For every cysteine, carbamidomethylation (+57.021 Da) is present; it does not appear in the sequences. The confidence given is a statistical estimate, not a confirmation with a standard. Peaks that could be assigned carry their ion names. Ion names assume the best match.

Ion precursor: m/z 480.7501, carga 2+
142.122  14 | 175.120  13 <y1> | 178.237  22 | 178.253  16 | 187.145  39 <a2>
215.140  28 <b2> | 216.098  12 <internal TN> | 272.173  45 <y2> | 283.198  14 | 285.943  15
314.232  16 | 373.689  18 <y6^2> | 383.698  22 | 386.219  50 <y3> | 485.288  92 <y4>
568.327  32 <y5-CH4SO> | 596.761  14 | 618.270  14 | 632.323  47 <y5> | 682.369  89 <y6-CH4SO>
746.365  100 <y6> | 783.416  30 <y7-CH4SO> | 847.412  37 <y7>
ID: LTNM[Oxidation]VNPR
Conf.: very high, 99%
Other contenders: nothing close
Elemental formula: C39H69N13O13S | Theoretical neutral mass: 959.4859 Da | Intensity explained: 81% | Bond coverage: 7 of 7 | From protein: C-type LECtin (hrg-11.3, G5ECR0) | Residues: 2064-2071 | Species: Caenorhabditis elegans

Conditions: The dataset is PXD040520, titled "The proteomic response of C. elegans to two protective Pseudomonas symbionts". The specimen is from Caenorhabditis elegans. Recorded for this sample: material: whole body; genotype: wild type; treatment: Pseudomonas lurida MYb11; time: 12 h post L4 (young adult); medium: peptone-free medium plates. Protease: trypsin. Acquired on Orbitrap Fusion Lumos with HCD.